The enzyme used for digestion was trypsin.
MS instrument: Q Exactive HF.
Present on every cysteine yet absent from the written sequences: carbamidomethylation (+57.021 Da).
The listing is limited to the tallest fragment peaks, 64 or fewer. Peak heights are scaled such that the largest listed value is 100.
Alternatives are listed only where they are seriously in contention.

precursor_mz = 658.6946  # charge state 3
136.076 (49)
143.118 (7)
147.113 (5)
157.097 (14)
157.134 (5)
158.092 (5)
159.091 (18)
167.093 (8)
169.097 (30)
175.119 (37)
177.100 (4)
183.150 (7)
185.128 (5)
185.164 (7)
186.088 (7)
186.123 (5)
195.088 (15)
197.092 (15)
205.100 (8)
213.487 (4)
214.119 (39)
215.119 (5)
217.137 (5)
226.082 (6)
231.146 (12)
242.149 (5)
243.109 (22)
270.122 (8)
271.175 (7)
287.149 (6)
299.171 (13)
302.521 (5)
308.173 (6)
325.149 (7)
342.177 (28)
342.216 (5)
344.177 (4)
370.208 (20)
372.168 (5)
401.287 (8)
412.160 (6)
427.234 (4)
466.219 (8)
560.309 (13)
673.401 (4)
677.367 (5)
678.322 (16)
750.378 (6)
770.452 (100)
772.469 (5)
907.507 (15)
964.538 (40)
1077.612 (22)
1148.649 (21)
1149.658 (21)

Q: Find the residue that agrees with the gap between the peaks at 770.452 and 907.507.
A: It works out to 137.055, which fits histidine (H) (residue mass 137.059).

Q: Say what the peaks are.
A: y1 (175.119), y6 (560.309), y7 (673.401), y8 (770.452), y9 (907.507), y10 (964.538), y11 (1077.612), y12 (1148.649), b2 (214.119), b3 (342.177), y1-NH3 (158.092), b2-NH3 (197.092), b3-NH3 (325.149), a2 (186.123), internal-GV (157.097), internal-AI-CO (157.134), internal-GH-CO (167.093), internal-AI (185.128), internal-GGA (186.088), internal-GH (195.088), internal-GAI (242.149), internal-NQ (243.109), internal-GGAI (299.171), internal-LGH (308.173), internal-QWG (372.168), Imm-W (159.091), y12 isotope (1149.658)

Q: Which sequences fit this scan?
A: VNQWGGAIALGHPLAASGVR (0.99)

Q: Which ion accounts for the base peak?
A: m/z 770.452 = y8; the last 8 residues (PLAASGVR), charge 1+.